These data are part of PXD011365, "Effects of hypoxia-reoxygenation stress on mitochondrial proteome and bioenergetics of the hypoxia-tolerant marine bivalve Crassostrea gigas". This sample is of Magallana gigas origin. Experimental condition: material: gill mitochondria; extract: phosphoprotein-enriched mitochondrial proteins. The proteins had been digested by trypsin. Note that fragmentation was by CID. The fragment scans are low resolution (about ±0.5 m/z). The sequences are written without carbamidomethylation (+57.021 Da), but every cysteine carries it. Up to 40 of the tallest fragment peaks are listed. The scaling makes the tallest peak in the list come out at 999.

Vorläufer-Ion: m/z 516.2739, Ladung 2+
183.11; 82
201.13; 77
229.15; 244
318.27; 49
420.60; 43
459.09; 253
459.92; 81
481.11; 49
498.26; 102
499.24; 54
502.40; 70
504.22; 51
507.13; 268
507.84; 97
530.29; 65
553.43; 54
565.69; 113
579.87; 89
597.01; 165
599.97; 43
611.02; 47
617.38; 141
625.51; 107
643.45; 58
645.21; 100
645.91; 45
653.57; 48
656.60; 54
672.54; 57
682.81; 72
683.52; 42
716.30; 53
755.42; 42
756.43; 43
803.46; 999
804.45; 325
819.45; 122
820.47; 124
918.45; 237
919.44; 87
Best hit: IDWDLLEK
ID confidence: high
Modifications: none
Matched intensity: 54%
Backbone bonds with an ion: 6 of 7
Measured neutral mass: 1030.533 Da
Stretches of unproven order: E7-K8
Peaks accounted for:
502.40	y4
617.38	y5
803.46	y6
918.45	y7
229.15	b2
530.29	b4
643.45	b5
756.43	b6
201.13	a2
507.13	prec-H2O++
804.45	y6 M+1
919.44	y7 M+1